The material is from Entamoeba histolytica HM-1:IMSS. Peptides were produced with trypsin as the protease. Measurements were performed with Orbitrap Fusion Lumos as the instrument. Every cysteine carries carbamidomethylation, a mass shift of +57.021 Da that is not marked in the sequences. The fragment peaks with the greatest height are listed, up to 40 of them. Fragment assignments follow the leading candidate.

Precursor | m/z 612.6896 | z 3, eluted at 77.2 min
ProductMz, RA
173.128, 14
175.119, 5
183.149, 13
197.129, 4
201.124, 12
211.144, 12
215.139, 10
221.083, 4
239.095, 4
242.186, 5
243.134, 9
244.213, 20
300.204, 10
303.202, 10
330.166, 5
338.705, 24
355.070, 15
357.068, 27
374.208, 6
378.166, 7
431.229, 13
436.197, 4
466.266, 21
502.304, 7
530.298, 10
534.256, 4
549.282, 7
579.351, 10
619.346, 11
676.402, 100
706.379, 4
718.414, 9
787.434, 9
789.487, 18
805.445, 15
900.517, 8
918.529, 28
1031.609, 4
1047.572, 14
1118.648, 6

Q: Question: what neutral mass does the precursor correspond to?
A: The value is 1835.047 Da, the product of (m/z − 1.00728) and 3.

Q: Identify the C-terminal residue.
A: Lysine, written K.

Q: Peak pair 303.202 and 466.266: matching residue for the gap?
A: gap=163.064; residue=tyrosine (Y); residue mass=163.063

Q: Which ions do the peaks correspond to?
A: y3 303.202 | y4 466.266 | y5 579.351 | y6 676.402 | y6(2+) 338.705 | y7 789.487 | y9 1031.609 | y10 1118.648 | b2 242.186 | b5 619.346 | b6 718.414 | b7 805.445 | b8 918.529 | b9 1047.572 | b7-18 787.434 | b8-18 900.517 | internal SI-28 173.128 | internal IP-28 183.149 | internal SI 201.124 | internal IP 211.144 | internal IE-28 215.139 | internal IE 243.134 | internal SIE 330.166 | internal PLY 374.208 | internal YDV 378.166 | internal PLYG 431.229 | internal PLYGV 530.298

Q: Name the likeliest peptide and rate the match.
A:
  LKYDVVSIEIPLYGVK (confidence 99%)

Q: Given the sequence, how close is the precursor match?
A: Theory gives m/z 612.6888; the error is then +1.4 ppm.

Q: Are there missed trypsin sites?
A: Yes: after K2 (1 in all).

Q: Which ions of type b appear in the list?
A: b2, b5, b6, b7, b8 and b9.